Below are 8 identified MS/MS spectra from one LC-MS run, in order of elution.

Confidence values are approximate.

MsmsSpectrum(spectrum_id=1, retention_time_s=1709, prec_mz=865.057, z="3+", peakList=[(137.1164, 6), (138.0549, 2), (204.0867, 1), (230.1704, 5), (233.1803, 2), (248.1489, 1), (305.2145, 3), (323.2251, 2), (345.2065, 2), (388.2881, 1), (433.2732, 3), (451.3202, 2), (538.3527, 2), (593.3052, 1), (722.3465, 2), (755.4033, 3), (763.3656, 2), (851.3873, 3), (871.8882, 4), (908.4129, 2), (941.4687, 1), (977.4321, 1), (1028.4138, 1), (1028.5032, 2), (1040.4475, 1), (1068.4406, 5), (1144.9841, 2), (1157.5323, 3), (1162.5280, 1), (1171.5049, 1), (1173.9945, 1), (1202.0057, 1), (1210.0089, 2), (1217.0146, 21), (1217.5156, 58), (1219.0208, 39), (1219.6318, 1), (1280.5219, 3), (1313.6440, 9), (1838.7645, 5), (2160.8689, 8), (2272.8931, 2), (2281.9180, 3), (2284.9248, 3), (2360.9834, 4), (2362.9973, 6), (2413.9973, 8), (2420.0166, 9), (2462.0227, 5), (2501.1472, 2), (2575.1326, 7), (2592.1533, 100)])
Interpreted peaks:
451.3202	y_1 +K[TMTpro]
538.3527	y_2 +S
755.4033	y_4 +GC[Carbamidomethyl]
941.4687	y_6 +GE
1028.5032	y_7 +S
1157.5323	y_8 +E
1313.6440	y_9 +R
763.3656	y_11 2+ +PD
871.8882	y_13 2+ +GC[Carbamidomethyl]
433.2732	b_1 +[TMTpro]-Q
593.3052	b_2 +C[Carbamidomethyl]
722.3465	b_3 +E
851.3873	b_4 +E
908.4129	b_5 +G
1068.4406	b_6 +C[Carbamidomethyl]
1280.5219	b_8 +PD
1838.7645	b_13
1028.4138	b_15 2+ +GC[Carbamidomethyl]
1040.4475	a_6
305.2145	intact tag
Peptide candidates:
1. [TMTpro]-QC[Carbamidomethyl]EEGC[Carbamidomethyl]PDRESGEGC[Carbamidomethyl]SK[TMTpro] (prob. 99%)
Modified residues: a TMTpro tag on the N-terminus, carbamidomethylation on C2, carbamidomethylation on C6, carbamidomethylation on C15 and a TMTpro tag on K17; Monoisotopic mass: 2592.1500 Da; Source protein: 17S U2 SnRNP complex component HTATSF1 (Htatsf1, A6KSQ2)

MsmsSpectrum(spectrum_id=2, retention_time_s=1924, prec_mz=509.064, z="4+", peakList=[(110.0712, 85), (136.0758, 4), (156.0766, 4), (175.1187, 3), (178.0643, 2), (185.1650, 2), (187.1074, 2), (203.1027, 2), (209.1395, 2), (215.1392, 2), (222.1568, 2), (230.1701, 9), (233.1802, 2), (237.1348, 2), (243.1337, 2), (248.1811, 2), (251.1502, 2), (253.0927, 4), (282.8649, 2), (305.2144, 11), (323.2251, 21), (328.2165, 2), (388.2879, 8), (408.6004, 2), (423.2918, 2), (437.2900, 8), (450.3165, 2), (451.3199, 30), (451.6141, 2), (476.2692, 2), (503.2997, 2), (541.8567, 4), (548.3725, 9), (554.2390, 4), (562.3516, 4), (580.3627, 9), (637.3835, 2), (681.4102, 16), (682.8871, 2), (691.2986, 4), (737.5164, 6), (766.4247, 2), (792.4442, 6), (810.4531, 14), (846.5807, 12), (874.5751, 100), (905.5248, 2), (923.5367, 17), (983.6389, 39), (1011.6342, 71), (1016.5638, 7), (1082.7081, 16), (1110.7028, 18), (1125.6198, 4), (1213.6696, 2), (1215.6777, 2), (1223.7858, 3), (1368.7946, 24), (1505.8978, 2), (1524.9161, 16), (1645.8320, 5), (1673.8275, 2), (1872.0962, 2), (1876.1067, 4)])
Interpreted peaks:
451.3199	y_1 +K[TMTpro]
580.3627	y_2 +E
681.4102	y_3 +T
810.4531	y_4 +E
923.5367	y_5 +L
737.5164	b_1 +[TMTpro]-K[TMTpro]
874.5751	b_2 +H
1011.6342	b_3 +H
1110.7028	b_4 +V
1223.7858	b_5 +L
408.6004	b_5 3+
451.6141	b_6 3+ +E
562.3516	y_2-H2O
792.4442	y_4-H2O
905.5248	y_5-H2O
846.5807	a_2
983.6389	a_3
1082.7081	a_4
209.1395	internal HV-CO
215.1392	internal LE-CO
237.1348	internal HV
243.1337	internal LE
110.0712	Imm-H
305.2144	intact tag
Peptide candidates:
1. [TMTpro]-K[TMTpro]HHVLETEK[TMTpro] (prob. 99%)
Modified residues: a TMTpro tag on the N-terminus, a TMTpro tag on K1 and a TMTpro tag on K9; Monoisotopic mass: 2032.2251 Da; Source protein: Inositol hexakisphosphate kinase 2 (Ip6k2, Q9R0U1)

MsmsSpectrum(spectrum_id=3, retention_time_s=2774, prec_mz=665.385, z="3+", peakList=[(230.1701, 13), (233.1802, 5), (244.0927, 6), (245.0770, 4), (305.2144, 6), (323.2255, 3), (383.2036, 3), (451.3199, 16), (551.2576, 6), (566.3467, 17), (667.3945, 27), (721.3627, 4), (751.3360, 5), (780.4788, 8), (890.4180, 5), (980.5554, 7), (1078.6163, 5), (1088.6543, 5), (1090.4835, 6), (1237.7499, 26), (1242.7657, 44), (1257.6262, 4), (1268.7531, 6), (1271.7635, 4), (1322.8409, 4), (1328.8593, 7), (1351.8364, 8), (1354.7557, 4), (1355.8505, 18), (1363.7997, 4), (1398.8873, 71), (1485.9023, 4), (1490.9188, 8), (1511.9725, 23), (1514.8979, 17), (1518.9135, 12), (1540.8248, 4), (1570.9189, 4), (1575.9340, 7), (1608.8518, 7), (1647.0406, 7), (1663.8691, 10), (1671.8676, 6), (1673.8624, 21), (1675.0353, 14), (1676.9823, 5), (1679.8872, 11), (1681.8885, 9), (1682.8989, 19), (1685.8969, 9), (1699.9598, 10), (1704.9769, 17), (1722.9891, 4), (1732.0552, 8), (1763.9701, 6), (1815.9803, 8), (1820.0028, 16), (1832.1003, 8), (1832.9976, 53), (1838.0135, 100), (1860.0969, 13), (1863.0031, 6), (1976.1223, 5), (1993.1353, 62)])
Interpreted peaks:
1257.6262	y_8
1398.8873	b_4
1511.9725	b_5 +I
1675.0353	b_6 +Y
1732.0552	b_7 +G
245.0770	y_2-H2O
1647.0406	a_6
305.2144	intact tag
Peptide candidates:
1. [TMTpro]-K[TMTpro]K[TMTpro]NDIYGED (prob. 90%)
Modified residues: a TMTpro tag on the N-terminus, a TMTpro tag on K1 and a TMTpro tag on K2; Monoisotopic mass: 1993.1302 Da; Source protein: Rab GDP dissociation inhibitor beta (Gdi2, P50399)

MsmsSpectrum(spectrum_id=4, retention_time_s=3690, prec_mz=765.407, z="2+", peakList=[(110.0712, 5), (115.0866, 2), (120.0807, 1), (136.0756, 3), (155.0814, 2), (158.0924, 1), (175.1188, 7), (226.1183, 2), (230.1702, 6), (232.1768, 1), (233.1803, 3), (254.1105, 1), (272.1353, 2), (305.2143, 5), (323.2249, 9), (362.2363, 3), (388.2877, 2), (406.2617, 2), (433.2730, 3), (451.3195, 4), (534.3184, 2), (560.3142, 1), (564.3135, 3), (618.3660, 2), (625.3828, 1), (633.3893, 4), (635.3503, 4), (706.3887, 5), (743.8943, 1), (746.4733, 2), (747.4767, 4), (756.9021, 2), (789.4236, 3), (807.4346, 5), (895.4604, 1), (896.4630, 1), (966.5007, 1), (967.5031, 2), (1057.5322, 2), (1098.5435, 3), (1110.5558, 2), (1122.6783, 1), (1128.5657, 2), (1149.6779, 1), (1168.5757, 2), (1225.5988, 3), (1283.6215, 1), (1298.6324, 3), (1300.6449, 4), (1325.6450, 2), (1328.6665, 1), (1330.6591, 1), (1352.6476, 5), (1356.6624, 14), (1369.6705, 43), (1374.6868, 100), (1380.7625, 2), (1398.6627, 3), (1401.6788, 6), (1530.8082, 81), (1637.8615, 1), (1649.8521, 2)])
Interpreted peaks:
175.1188	y_1 +R
560.3142	y_5
895.4604	y_8 +ATY
966.5007	y_9 +A
1168.5757	y_11 +AM
362.2363	b_1 +[TMTpro]-G
433.2730	b_2 +A
564.3135	b_3 +M
635.3503	b_4 +A
706.3887	b_5 +A
807.4346	b_6 +T
1057.5322	b_8 +YS
1128.5657	b_9 +A
158.0924	y_1-NH3
272.1353	y_2-NH3
789.4236	b_6-H2O
1110.5558	b_9-H2O
136.0756	Imm-Y
305.2143	intact tag
Peptide candidates:
1. [TMTpro]-GAMAATYSALNR (prob. 90%)
Modified residues: a TMTpro tag on the N-terminus; Monoisotopic mass: 1528.7993 Da; Source protein: Ribosomal protein S6 kinase (Rps6ka3, A0A8I6AR08)

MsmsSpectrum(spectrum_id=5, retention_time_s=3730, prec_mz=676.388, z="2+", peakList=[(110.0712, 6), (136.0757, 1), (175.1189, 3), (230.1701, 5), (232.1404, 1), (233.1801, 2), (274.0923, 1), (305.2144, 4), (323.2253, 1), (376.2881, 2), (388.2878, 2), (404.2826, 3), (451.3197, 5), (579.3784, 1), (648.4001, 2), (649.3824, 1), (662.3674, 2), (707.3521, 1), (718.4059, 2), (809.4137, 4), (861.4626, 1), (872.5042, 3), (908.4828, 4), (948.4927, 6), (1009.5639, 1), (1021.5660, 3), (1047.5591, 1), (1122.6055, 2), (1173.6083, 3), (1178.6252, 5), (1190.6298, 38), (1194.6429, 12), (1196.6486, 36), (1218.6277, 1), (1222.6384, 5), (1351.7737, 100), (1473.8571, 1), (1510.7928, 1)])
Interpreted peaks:
175.1189	y_1 +R
232.1404	y_2 +G
861.4626	y_8
948.4927	y_9 +S
404.2826	b_1 +[TMTpro]-V
649.3824	b_4 +SSA
809.4137	b_5 +C[Carbamidomethyl]
908.4828	b_6 +V
1021.5660	b_7 +L
376.2881	a_1
1351.7737	parent
305.2144	intact tag
Peptide candidates:
1. [TMTpro]-VSSAC[Carbamidomethyl]VLVGR (prob. 90%)
Modified residues: a TMTpro tag on the N-terminus and carbamidomethylation on C5; Monoisotopic mass: 1350.7614 Da

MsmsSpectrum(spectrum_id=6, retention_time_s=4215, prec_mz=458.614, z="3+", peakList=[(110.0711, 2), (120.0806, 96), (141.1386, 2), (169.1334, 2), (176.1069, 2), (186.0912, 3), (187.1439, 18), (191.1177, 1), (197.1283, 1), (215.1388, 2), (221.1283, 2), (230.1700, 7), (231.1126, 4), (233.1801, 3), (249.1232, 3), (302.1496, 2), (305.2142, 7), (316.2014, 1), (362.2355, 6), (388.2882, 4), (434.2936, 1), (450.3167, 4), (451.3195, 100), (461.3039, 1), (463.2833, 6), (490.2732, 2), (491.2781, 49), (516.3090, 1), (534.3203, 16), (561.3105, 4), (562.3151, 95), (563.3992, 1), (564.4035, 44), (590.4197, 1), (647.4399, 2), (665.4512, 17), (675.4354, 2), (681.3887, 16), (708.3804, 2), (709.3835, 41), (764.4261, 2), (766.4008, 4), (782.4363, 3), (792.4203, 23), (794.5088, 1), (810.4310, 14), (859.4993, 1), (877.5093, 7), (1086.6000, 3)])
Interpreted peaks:
451.3195	y_1 +K[TMTpro]
564.4035	y_2 +L
665.4512	y_3 +T
362.2355	b_1 +[TMTpro]-G
491.2781	b_2 +E
562.3151	b_3 +A
709.3835	b_4 +F
810.4310	b_5 +T
434.2936	y_1-NH3
647.4399	y_3-H2O
794.5088	y_4-H2O
792.4203	b_5-H2O
463.2833	a_2
534.3203	a_3
681.3887	a_4
782.4363	a_5
187.1439	internal TL-CO
197.1283	internal TL-H2O
215.1388	internal TL
221.1283	internal FT-CO
231.1126	internal FT-H2O
249.1232	internal FT
120.0806	Imm-F
305.2142	intact tag
Peptide candidates:
1. [TMTpro]-GEAFTLK[TMTpro] (prob. 99%)
Modified residues: a TMTpro tag on the N-terminus and a TMTpro tag on K7; Monoisotopic mass: 1372.8211 Da

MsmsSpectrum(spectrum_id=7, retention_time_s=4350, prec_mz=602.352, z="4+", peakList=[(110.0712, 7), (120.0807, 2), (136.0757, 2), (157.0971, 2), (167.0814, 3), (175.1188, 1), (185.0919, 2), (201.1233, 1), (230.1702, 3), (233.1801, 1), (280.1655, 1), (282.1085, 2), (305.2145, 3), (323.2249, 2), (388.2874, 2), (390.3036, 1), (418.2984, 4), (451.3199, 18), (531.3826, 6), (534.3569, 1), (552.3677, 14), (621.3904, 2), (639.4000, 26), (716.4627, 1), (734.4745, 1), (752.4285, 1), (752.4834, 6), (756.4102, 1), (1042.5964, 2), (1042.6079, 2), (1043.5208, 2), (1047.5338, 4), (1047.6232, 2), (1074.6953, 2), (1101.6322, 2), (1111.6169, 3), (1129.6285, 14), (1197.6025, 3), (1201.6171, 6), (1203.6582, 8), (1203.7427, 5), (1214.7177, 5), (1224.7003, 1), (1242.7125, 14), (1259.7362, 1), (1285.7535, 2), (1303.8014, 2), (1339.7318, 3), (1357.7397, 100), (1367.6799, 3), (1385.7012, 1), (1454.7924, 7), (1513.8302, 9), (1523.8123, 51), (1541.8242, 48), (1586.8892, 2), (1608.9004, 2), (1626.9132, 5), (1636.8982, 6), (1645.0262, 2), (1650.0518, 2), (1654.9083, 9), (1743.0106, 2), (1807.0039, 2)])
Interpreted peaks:
451.3199	y_1 +K[TMTpro]
552.3677	y_2 +T
639.4000	y_3 +S
752.4834	y_4 +L
1042.5964	b_8
1129.6285	b_9 +S
1242.7125	b_10 +I
1357.7397	b_11 +D
1454.7924	b_12 +P
1541.8242	b_13 +S
1654.9083	b_14 +L
534.3569	y_2-H2O
621.3904	y_3-H2O
734.4745	y_4-H2O
1111.6169	b_9-H2O
1224.7003	b_10-H2O
1339.7318	b_11-H2O
1523.8123	b_13-H2O
1636.8982	b_14-H2O
1101.6322	a_9
1214.7177	a_10
1513.8302	a_13
1626.9132	a_14
157.0971	internal PS-CO
167.0814	internal PS-H2O
185.0919	internal PS
201.1233	internal SI
305.2145	intact tag
Peptide candidates:
1. [TMTpro]-GGPRPVSSSIDPSLLSTK[TMTpro] (prob. 99%)
Modified residues: a TMTpro tag on the N-terminus and a TMTpro tag on K18; Monoisotopic mass: 2405.3775 Da

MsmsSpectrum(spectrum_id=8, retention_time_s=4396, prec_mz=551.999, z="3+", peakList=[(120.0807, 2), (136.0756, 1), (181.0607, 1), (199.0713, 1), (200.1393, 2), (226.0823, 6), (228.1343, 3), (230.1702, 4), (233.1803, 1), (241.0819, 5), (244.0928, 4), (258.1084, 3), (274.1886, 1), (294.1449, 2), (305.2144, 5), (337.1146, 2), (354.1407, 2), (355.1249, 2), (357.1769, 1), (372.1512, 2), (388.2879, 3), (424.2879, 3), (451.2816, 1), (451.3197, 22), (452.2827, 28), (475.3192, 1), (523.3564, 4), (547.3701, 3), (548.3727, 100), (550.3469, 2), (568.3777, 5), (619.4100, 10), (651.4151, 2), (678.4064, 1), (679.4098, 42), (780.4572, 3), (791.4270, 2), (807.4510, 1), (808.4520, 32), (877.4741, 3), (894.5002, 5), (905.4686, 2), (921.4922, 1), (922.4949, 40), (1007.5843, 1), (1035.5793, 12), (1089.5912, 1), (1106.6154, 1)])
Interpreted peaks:
451.3197	y_1 +K[TMTpro]
548.3727	y_2 +P
619.4100	y_3 +A
452.2827	b_1 +[TMTpro]-F
679.4098	b_3 +VQ
808.4520	b_4 +E
922.4949	b_5 +N
1035.5793	b_6 +L
1106.6154	b_7 +A
791.4270	b_4-NH3
905.4686	b_5-NH3
1089.5912	b_7-NH3
424.2879	a_1
523.3564	a_2
651.4151	a_3
780.4572	a_4
894.5002	a_5
1007.5843	a_6
200.1393	internal VQ-CO
226.0823	internal EN-H2O
228.1343	internal VQ
244.0928	internal EN
258.1084	internal QE
354.1407	internal QEN-H2O
357.1769	internal VQE
372.1512	internal QEN
120.0807	Imm-F
305.2144	intact tag
Peptide candidates:
1. [TMTpro]-FVQENLAPK[TMTpro] (prob. 99%)
Modified residues: a TMTpro tag on the N-terminus and a TMTpro tag on K9; Monoisotopic mass: 1652.9747 Da; Source protein: Isovaleryl-CoA dehydrogenase, mitochondrial (Ivd, P12007)

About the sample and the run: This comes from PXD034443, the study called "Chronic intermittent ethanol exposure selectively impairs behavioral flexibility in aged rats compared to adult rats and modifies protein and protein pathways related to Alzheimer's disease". Material from Rattus norvegicus was analysed. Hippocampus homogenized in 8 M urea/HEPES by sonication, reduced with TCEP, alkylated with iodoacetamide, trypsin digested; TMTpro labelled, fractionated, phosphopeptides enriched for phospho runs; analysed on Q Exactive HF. Sample details: material: hippocampus; time: young adult (8 weeks old at start); tmt mix: ethanol gavage and water gavage rats; fraction: 8. Proteins were proteolysed with trypsin. Measured on Q Exactive HF.